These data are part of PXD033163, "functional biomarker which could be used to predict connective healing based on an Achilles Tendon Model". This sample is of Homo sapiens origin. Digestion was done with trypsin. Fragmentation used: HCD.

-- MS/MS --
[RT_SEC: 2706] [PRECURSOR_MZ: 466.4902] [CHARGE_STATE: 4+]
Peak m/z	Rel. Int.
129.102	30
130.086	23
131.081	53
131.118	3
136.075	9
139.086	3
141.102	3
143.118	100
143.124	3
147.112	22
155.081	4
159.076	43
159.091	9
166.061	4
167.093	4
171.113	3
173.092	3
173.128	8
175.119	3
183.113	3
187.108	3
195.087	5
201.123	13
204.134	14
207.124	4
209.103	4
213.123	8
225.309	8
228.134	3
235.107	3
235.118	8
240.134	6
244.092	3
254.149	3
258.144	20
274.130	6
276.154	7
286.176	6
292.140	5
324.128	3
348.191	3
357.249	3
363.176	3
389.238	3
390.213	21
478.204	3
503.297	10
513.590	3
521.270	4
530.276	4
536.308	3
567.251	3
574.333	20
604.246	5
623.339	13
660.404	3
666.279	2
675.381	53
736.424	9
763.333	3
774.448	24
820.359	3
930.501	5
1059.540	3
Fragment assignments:
y1 +K 147.112
y2 +E 276.154
y3 +L 389.238
y4 +F 536.308
y5 +S 623.339
y6 +L 736.424
y8 +GH 930.501
y9 +E 1059.540
y9²⁺ 530.276
y14³⁺ 513.590
b1 +[Carbamidomethyl]-L 171.113
b2 +G 228.134
y1-H2O 129.102
y1-NH3 130.086
y2-H2O 258.144
y9-H2O²⁺ 521.270
a1 143.118
internal AGD 244.092
internal GPH 292.140
internal EGH 324.128
internal LSF 348.191
internal GPHA 363.176
internal PHAGD 478.204
Best match: [Carbamidomethyl]-LGPHAGDVEGHLSFLEK
Est. probability: 85%
Formula: C83H127N23O26; Monoisotopic mass: 1861.9323 Da; Precursor mass error: -0.3 ppm; Backbone bonds with an ion: 11 of 16; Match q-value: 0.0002; Protein match: Apolipoprotein A-IV (APOA4, P06727); Residues: 329-345; Protein's organism: Homo sapiens; Observed mass: 1861.932 Da